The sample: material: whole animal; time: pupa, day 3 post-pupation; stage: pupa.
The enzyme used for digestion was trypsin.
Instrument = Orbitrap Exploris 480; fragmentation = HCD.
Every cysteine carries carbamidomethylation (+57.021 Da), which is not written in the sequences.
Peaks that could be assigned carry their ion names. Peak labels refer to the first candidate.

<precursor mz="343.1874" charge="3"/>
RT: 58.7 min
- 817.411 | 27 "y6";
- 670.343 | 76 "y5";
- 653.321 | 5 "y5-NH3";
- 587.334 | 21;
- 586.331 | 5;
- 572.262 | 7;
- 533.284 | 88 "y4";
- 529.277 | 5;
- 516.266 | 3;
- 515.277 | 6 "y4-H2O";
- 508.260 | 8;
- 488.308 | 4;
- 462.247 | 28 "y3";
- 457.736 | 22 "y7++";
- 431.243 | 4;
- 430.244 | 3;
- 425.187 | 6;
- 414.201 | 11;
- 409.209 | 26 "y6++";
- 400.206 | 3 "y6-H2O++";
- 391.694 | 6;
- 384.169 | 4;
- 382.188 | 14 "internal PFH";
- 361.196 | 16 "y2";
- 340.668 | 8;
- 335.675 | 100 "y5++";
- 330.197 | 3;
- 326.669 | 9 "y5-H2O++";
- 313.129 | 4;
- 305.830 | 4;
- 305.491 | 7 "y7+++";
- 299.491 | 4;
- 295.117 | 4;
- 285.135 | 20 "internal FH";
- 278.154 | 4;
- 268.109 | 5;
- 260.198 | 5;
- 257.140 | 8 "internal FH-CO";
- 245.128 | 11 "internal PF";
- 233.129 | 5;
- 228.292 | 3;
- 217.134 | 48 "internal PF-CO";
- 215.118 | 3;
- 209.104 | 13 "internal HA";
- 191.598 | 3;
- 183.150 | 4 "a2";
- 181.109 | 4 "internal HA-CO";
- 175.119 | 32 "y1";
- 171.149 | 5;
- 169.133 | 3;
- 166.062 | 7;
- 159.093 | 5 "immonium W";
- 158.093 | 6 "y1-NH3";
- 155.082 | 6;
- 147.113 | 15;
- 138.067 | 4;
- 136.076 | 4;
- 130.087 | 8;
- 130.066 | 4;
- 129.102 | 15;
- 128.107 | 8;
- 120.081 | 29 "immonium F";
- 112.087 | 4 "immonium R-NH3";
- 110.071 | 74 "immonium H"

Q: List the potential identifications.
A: IPFHATWR
Conf.: 0.99